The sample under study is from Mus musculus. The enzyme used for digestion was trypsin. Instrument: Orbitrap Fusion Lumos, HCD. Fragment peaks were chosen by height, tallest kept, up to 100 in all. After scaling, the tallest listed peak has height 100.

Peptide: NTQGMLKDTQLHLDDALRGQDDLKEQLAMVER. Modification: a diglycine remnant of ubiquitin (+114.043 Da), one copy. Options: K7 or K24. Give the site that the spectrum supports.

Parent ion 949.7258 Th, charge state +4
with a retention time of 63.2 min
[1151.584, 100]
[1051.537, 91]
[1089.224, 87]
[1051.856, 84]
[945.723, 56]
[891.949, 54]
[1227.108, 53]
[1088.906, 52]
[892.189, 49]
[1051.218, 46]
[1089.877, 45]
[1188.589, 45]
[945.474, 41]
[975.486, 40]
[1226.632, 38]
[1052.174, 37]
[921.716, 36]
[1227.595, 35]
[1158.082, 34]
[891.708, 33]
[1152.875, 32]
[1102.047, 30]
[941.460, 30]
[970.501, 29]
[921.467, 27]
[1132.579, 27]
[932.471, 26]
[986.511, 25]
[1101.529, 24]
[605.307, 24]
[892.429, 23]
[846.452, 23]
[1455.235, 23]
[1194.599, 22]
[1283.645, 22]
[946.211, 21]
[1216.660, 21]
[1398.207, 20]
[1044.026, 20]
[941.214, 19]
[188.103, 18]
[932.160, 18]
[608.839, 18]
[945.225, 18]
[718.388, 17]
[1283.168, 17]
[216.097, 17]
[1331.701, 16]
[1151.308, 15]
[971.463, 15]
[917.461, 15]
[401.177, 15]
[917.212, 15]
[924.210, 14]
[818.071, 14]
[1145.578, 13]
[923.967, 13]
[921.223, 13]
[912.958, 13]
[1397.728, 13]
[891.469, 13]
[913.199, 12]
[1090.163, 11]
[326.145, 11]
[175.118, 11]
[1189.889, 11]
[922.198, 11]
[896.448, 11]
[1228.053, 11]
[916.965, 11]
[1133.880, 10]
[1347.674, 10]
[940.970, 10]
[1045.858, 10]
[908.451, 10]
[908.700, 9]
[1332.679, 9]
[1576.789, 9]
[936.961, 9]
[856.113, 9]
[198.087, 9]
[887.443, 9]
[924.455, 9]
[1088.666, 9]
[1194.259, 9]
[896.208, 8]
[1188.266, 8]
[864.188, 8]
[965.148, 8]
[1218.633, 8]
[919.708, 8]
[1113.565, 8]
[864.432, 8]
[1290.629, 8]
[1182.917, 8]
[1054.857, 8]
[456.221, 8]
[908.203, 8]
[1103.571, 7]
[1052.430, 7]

Position of the modification: K7. Written out: NTQGMLK[GG]DTQLHLDDALRGQDDLKEQLAMVER. Take y25³⁺ at 970.501, y20²⁺ at 1158.082 and y21²⁺ at 1226.632: this evidence fits K7 and not K24.

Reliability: firm, 99%
Fragment matches: 175.118 [y1]; 188.103 [a2]; 198.087 [b2-H2O]; 216.097 [b2]; 326.145 [b3-H2O]; 401.177 [b4]; 605.307 [y5]; 608.839 [y10²⁺]; 718.388 [y6]; 818.071 [y21³⁺]; 846.452 [y7]; 887.443 [b7]; 932.160 [y24³⁺]; 945.225 [p-H2O⁴⁺]; 945.474 [p-NH3⁴⁺]; 945.723 [p-NH3⁴⁺+i]; 970.501 [y25³⁺]; 975.486 [y8]; 986.511 [y17²⁺]; 1044.026 [y18²⁺]; 1051.218 [y26³⁺]; 1088.906 [y27³⁺]; 1101.529 [y19²⁺]; 1103.571 [y9]; 1132.579 [y28³⁺]; 1151.584 [y29³⁺]; 1158.082 [y20²⁺]; 1194.259 [y30³⁺]; 1194.599 [y30³⁺+i]; 1216.660 [y10]; 1226.632 [y21²⁺]; 1283.168 [y22²⁺]; 1290.629 [b22²⁺]; 1331.701 [y11]; 1397.728 [y24²⁺]; 1455.235 [y25²⁺]; 1576.789 [b13-H2O]